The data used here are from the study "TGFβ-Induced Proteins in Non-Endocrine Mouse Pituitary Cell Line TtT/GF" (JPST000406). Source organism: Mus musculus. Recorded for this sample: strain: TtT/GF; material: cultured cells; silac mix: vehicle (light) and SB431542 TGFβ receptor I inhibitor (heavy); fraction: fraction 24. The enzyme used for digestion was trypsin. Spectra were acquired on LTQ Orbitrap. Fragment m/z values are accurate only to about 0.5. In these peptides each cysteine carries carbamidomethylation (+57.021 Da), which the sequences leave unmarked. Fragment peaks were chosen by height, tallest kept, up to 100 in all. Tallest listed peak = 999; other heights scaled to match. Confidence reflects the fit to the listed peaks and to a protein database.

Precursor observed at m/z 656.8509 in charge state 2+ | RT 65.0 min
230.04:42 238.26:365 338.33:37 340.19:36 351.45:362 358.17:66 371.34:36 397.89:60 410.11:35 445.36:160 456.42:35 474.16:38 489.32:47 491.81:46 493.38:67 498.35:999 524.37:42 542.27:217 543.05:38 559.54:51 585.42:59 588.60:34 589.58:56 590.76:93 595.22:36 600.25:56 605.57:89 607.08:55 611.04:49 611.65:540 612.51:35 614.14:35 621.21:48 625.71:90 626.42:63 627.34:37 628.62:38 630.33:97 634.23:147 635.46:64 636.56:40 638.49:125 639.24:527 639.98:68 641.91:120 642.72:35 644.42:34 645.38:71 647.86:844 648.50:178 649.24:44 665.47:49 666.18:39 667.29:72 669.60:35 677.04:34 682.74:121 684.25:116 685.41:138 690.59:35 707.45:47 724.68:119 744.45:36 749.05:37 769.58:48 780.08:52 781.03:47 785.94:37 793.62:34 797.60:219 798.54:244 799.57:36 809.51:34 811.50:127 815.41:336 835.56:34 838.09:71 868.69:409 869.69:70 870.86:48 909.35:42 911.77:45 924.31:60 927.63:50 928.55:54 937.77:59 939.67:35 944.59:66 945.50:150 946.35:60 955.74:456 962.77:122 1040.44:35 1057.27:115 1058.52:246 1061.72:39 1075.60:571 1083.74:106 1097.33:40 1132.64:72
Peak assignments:
| m/z | ion |
|---|---|
| 238.26 | y2 |
| 340.19 | b3-H2O |
| 351.45 | y3 |
| 358.17 | b3 |
| 445.36 | b4 |
| 498.35 | y4 |
| 611.65 | y5 |
| 612.51 | y5 M+1 |
| 647.86 | precursor-H2O 2+ |
| 685.41 | b7-NH3 |
| 724.68 | y6 |
| 793.62 | y7-H2O |
| 797.60 | b8-H2O |
| 798.54 | b8-NH3 |
| 799.57 | b8-NH3 M+1 |
| 811.50 | y7 |
| 815.41 | b8 |
| 868.69 | y8 |
| 869.69 | y8 M+1 |
| 937.77 | y9-H2O |
| 944.59 | b9-H2O |
| 945.50 | b9-NH3 |
| 946.35 | b9-NH3 M+1 |
| 955.74 | y9 |
| 962.77 | b9 |
| 1058.52 | b10-NH3 |
| 1075.60 | b10 |
| 1083.74 | y10 |
| 1132.64 | b11 |
Possible peptides:
1. DNQSGSLLFIGR[Label:13C(6)] (confidence 99%)
Elemental formula: C50[13C]6H91N17O19; Theoretical neutral mass: 1311.6878 Da; Precursor mass error: -0.5 ppm; Bonds covered: 10 of 11; Order not fixed by the main ion series: D1-N2